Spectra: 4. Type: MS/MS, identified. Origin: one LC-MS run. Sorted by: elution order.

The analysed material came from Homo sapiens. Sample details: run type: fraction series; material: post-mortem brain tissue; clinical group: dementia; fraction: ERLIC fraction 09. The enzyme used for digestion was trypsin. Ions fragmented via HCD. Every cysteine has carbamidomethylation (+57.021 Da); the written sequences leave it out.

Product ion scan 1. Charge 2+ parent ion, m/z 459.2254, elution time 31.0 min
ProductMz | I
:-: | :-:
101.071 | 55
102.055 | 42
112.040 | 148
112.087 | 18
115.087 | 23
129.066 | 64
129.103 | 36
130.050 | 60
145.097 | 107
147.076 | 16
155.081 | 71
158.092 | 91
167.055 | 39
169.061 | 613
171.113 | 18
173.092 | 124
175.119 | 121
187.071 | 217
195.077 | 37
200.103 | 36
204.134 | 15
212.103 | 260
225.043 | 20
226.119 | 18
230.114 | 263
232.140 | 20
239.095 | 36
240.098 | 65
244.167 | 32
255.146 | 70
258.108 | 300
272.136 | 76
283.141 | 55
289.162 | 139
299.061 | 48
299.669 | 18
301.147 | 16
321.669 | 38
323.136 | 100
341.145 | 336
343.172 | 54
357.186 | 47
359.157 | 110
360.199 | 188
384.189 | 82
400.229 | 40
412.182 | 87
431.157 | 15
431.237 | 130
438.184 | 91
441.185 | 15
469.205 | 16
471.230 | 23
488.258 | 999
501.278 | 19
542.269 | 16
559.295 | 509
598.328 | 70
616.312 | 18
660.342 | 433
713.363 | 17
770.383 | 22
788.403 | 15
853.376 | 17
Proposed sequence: [Acetyl]-SGATAGAAGGR
Chance of being right: 99%
Monoisotopic mass: 916.4363 Da; Share of listed intensity explained: 80%
Assignments: 101.071 int GA-CO, 102.055 a1, 112.087 immonium R-NH3, 129.066 int GA, 130.050 b1, 145.097 int AT-CO, 155.081 int AT-H2O, 158.092 y1-NH3, 169.061 b2-H2O, 173.092 int AT, 175.119 y1, 187.071 b2, 200.103 int AGA, 230.114 a3, 232.140 y2, 240.098 b3-H2O, 258.108 b3, 272.136 y3-NH3, 289.162 y3, 321.669 y8-H2O^2+, 341.145 b4-H2O, 343.172 y4-NH3, 357.186 y9-H2O^2+, 359.157 b4, 360.199 y4, 412.182 b5-H2O, 431.237 y5, 469.205 b6-H2O, 471.230 y6-NH3, 488.258 y6, 542.269 y7-NH3, 559.295 y7, 660.342 y8, 713.363 y9-H2O, 788.403 y10

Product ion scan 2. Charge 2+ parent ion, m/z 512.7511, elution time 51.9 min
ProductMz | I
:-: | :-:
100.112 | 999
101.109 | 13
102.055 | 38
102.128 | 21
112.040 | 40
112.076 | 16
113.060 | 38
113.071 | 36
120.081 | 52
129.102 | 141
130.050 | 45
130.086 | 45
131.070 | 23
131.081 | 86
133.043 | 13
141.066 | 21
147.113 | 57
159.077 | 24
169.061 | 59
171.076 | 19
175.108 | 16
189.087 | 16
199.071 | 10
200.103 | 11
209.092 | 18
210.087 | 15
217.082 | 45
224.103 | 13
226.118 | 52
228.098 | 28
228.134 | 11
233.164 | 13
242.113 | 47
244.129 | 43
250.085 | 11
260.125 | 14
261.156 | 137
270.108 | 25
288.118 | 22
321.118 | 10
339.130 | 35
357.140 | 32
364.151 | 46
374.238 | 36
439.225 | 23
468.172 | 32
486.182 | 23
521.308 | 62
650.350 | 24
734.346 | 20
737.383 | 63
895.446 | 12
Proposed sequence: [Acetyl]-SGTSEFLNK
Chance of being right: 99%
Monoisotopic mass: 1023.4873 Da; Share of listed intensity explained: 37%
Assignments: 102.055 a1, 120.081 immonium F, 129.102 y1-H2O, 130.050 b1, 130.086 y1-NH3, 147.113 y1, 159.077 a2, 169.061 b2-H2O, 244.129 y2-NH3, 260.125 a3, 261.156 y2, 270.108 b3-H2O, 288.118 b3, 357.140 b4-H2O, 364.151 int SEF, 374.238 y3, 439.225 y8-H2O^2+, 486.182 b5-H2O, 521.308 y4, 650.350 y5, 737.383 y6, 895.446 y8

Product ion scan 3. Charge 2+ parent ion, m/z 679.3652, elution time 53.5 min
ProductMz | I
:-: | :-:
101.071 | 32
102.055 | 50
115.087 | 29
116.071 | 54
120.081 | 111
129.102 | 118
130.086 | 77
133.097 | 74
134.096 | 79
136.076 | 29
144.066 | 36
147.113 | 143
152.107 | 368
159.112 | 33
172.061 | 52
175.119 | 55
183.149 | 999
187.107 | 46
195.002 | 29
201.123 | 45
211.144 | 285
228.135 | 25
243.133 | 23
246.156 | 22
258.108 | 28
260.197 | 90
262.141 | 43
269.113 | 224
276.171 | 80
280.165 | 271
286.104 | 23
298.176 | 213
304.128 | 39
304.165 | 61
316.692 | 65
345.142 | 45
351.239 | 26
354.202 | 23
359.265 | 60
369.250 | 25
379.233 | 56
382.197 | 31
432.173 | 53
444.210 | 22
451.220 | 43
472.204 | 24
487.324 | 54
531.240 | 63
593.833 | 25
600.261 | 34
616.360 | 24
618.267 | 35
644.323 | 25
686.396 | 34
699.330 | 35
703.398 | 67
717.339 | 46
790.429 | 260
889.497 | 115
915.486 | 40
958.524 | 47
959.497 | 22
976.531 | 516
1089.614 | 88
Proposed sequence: [Acetyl]-EPISVSSEQVLK
Chance of being right: 99%
Monoisotopic mass: 1356.7137 Da; Share of listed intensity explained: 48%
Assignments: 101.071 immonium Q, 102.055 immonium E, 129.102 y1-H2O, 130.086 y1-NH3, 144.066 a1, 147.113 y1, 172.061 b1, 260.197 y2, 269.113 b2, 280.165 int PIS-H2O, 298.176 int PIS, 345.142 int SEQ, 354.202 a3, 359.265 y3, 382.197 b3, 432.173 int SSEQ, 444.210 int SEQV, 451.220 b4-H2O, 487.324 y4, 593.833 y11^2+, 616.360 y5, 703.398 y6, 790.429 y7, 889.497 y8, 958.524 y9-H2O, 959.497 y9-NH3, 976.531 y9, 1089.614 y10

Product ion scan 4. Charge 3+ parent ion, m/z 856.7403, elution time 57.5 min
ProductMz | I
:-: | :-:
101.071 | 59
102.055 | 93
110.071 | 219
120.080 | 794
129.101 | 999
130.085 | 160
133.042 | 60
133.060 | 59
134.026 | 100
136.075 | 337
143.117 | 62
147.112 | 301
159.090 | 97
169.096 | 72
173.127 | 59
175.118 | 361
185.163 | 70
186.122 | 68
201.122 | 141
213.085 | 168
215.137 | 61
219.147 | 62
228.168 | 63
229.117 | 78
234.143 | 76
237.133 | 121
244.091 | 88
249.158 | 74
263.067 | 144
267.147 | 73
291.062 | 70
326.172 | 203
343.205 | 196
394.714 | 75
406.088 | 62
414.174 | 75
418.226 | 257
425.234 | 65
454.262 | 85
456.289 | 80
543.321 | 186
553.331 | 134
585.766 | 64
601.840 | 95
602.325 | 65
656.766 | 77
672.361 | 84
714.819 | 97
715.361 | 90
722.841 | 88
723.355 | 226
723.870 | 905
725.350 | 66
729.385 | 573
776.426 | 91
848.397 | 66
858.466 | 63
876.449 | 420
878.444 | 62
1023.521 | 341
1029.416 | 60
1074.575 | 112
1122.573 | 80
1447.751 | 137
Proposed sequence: CEDCQ[Deamidated]SLVKPDIVFFGESLPAR
Chance of being right: 85%
Competing matches: something else (confidence 15%)
Monoisotopic mass: 2567.2036 Da; Share of listed intensity explained: 35%
Assignments: 102.055 immonium E, 120.080 immonium F, 133.042 a1, 175.118 y1, 343.205 y3, 425.234 int PDIV, 454.262 int KPDI, 456.289 y4, 543.321 y5, 672.361 y6, 715.361 y13-H2O^2+, 729.385 y7, 876.449 y8, 1023.521 y9, 1122.573 y10, 1447.751 y13